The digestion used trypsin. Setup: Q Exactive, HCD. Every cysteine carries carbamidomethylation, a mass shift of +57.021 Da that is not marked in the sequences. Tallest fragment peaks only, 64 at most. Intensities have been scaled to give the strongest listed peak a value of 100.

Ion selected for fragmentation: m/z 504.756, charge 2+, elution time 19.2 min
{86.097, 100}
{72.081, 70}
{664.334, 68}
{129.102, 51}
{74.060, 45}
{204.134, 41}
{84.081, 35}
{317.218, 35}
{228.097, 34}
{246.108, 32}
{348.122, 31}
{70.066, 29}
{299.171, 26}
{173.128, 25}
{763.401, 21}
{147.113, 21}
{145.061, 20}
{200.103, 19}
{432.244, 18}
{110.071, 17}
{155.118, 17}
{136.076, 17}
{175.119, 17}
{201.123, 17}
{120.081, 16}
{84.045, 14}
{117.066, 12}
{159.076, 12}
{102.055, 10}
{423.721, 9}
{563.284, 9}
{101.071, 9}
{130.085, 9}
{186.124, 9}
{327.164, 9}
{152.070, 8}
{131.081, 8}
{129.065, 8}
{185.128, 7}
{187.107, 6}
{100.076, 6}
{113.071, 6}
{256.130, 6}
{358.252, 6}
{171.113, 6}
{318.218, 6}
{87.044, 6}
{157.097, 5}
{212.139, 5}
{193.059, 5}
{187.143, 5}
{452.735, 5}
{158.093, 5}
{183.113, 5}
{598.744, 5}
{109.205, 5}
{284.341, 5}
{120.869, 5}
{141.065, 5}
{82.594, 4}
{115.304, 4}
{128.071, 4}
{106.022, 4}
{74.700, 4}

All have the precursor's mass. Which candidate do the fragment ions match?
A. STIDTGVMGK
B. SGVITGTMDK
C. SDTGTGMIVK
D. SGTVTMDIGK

SGTVTMDIGK (D). Matched fragment ions of the b and y series: 2 for A, 2 for B, 1 for C and 9 for D.

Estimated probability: 0.99
Fragment matches: 72.08 (Imm-V), 74.06 (Imm-T), 84.08 (Imm-K-NH3), 86.10 (Imm-L/I), 117.07 (a2), 129.10 (y1-H2O), 130.09 (y1-NH3), 131.08 (GT-CO internal), 141.07 (GT-H2O internal), 145.06 (b2), 147.11 (y1), 159.08 (GT internal), 171.11 (IG internal), 173.13 (TV-CO internal), 183.11 (TV-H2O internal), 186.12 (y2-H2O), 187.11 (y2-NH3), 201.12 (TV internal), 204.13 (y2), 228.10 (b3-H2O), 246.11 (b3), 317.22 (y3), 327.16 (b4-H2O), 348.12 (TMD internal), 423.72 (y8-H2O^2), 432.24 (y4), 563.28 (y5), 664.33 (y6), 763.40 (y7)